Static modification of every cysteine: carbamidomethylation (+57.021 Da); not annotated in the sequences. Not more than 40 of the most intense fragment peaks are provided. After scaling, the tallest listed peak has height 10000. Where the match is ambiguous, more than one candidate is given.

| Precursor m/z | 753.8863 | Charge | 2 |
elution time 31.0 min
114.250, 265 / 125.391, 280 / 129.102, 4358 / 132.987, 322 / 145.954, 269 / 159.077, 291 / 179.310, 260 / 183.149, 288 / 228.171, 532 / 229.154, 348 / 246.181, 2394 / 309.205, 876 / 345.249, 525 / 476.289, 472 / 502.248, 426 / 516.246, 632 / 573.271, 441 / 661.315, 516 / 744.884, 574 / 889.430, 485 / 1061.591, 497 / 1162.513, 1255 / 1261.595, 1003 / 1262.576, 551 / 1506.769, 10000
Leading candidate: TGTGESKCPLMVKV - highly likely
Elemental formula: C63H111N17O21S2
Calculated monoisotopic mass: 1505.7582 Da
Share of listed intensity explained: 68%
Backbone bonds with an ion: 6 of 13
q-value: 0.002
Protein: Transthyretin (TTR, P02766)
Position in protein: 23-36
Protein's organism: Homo sapiens
Residues whose order the peaks leave open: T1-G2, T3-E5, S6-K7, C8-L10, K13-V14
Fragment annotation: 246.181 is y2, 345.249 is y3, 476.289 is y4, 1061.591 is y9, 159.077 is b2, 661.315 is b7, 516.246 is b10^2, 1162.513 is b11, 1261.595 is b12, 228.171 is y2-H2O, 229.154 is y2-NH3, 744.884 is precursor-H2O^2, 1506.769 is precursor

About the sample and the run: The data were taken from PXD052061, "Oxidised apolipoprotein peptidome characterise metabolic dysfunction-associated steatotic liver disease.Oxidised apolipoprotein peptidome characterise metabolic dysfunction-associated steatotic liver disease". The origin of the sample is Homo sapiens. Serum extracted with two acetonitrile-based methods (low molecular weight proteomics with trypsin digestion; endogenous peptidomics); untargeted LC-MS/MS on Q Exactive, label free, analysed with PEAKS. The sample: material: serum. No enzymatic digestion preceded the measurement of these peptides. Which instrument? Q Exactive.